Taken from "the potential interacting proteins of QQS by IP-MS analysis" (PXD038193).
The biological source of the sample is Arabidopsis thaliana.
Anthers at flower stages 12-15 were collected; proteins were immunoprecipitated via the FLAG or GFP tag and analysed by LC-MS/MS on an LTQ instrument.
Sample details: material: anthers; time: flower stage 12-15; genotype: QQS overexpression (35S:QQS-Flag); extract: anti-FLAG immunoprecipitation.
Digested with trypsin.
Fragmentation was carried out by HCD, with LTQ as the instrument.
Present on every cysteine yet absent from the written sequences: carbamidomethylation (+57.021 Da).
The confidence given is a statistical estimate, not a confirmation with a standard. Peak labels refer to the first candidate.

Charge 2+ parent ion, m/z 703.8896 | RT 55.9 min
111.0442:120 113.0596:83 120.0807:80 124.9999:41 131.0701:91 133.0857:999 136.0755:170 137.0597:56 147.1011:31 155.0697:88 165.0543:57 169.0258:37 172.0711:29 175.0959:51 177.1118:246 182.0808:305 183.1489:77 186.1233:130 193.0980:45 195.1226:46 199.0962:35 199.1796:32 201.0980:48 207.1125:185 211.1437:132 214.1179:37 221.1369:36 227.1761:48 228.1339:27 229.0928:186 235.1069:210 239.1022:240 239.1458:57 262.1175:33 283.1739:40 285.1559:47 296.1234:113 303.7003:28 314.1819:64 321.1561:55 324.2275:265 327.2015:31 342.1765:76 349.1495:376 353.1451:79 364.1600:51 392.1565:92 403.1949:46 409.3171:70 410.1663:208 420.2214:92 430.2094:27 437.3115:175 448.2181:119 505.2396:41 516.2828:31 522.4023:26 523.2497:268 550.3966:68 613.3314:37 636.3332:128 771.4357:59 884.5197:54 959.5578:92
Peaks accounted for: 182.0808 (y1 +Y), 239.1022 (y2 +G), 296.1234 (y3 +G), 353.1451 (y4 +G), 410.1663 (y5 +G), 523.2497 (y6 +L), 636.3332 (y7 +L), 959.5578 (y10 +PLL), 235.1069 (b2 +SF), 349.1495 (b3 +N), 448.2181 (b4 +V), 771.4357 (b7 +PLL), 884.5197 (b8 +L), 430.2094 (b4-18), 207.1125 (a2), 321.1561 (a3), 420.2214 (a4), 172.0711 (int. GGG), 228.1339 (int. LGG), 229.0928 (int. GGGG), 285.1559 (int. LGGG), 324.2275 (int. PLL), 437.3115 (int. PLLL), 550.3966 (int. PLLLL), 120.0807 (Imm-F), 136.0755 (Imm-Y)
Sequence: SFNVPLLLLGGGGY
Estimated confidence: secure
Other contenders: none
Modifications: none
Chemical formula: C67H103N15O18
Theoretical neutral mass: 1405.7606 Da
Precursor error: +2.9 ppm
Intensity explained: 53%
Bonds covered: 10 of 13
Order taken from the database: S1-F2, P5-L7